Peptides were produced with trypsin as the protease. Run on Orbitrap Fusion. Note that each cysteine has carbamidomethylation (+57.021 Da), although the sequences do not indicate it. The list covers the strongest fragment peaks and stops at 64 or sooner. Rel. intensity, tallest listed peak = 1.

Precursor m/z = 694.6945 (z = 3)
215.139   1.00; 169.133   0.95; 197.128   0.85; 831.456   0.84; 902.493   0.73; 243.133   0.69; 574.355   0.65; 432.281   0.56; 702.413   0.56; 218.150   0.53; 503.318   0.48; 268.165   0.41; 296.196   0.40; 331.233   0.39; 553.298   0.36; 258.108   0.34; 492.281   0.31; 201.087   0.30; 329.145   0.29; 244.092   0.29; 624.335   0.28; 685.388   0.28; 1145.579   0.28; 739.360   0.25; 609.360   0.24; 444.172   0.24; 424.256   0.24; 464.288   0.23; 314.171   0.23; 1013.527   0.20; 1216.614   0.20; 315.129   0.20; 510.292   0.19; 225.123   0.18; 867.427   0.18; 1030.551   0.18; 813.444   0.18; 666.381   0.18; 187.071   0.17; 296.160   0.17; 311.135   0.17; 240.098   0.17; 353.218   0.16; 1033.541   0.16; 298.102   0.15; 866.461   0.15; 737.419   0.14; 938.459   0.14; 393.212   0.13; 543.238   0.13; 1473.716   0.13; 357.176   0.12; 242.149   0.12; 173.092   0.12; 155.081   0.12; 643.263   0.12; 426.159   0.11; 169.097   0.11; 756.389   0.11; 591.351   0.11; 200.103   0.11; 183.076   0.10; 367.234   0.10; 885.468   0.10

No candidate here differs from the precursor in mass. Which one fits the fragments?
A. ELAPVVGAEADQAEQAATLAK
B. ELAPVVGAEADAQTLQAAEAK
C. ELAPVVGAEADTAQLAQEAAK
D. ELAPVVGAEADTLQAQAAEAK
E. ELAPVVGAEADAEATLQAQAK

It is A, ELAPVVGAEADQAEQAATLAK. Series b and y, matched ions: 19 for A, 13 for B, 12 for C, 12 for D and 12 for E.

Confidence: 0.99
Fragment assignments:
* 215.139 = a(2)
* 169.133 = PV-CO internal
* 197.128 = PV internal
* 831.456 = y(8)
* 902.493 = y(9)
* 243.133 = b(2)
* 574.355 = y(6)
* 432.281 = y(4)
* 702.413 = y(7)
* 218.150 = y(2)
* 503.318 = y(5)
* 268.165 = APV internal
* 296.196 = PVV internal
* 331.233 = y(3)
* 553.298 = PVVGAE internal
* 258.108 = EQ internal
* 492.281 = b(5)-H2O
* 201.087 = AE internal
* 329.145 = QAE internal
* 244.092 = DQ internal
* 685.388 = y(7)-NH3
* 1145.579 = y(11)
* 609.360 = b(6)
* 444.172 = EADQ internal
* 424.256 = PVVGA internal
* 314.171 = b(3)
* 1013.527 = y(10)-NH3
* 1216.614 = y(12)
* 315.129 = ADQ internal
* 510.292 = b(5)
* 225.123 = b(2)-H2O
* 1030.551 = y(10)
* 813.444 = y(8)-H2O
* 666.381 = b(7)
* 187.071 = AD internal
* 296.160 = b(3)-H2O
* 311.135 = QAE-H2O internal
* 240.098 = EQ-H2O internal
* 353.218 = PVVG internal
* 866.461 = b(9)
* 737.419 = b(8)
* 393.212 = b(4)-H2O
* 1473.716 = y(15)
* 357.176 = VGAE internal
* 173.092 = AT internal
* 155.081 = AT-H2O internal
* 169.097 = AP internal
* 591.351 = b(6)-H2O
* 200.103 = QA internal
* 183.076 = AE-H2O internal
* 367.234 = APVV internal
* 885.468 = y(9)-NH3